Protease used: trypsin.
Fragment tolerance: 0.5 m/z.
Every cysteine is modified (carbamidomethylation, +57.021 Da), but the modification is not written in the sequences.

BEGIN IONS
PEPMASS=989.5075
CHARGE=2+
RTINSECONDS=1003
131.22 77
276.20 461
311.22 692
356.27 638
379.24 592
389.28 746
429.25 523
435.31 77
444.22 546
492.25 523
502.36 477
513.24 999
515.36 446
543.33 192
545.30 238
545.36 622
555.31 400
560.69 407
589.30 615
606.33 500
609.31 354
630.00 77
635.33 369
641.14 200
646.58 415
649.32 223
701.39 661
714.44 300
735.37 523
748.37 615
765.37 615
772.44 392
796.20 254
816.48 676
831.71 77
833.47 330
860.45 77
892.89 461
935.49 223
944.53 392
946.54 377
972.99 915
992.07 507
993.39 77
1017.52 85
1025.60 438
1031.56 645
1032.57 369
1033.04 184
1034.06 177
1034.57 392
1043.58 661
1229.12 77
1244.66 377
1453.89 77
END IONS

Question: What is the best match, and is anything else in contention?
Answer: IQSTLDNYVQGEQIIEK (confidence 0.99)

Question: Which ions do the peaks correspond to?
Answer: 276.20 y2, 311.22 b3-H2O, 389.28 y3, 502.36 y4, 515.36 a5, 543.33 b5, 772.44 b7, 816.48 y7, 935.49 b8, 944.53 y8, 1017.52 b9-NH3, 1034.57 b9, 1043.58 y9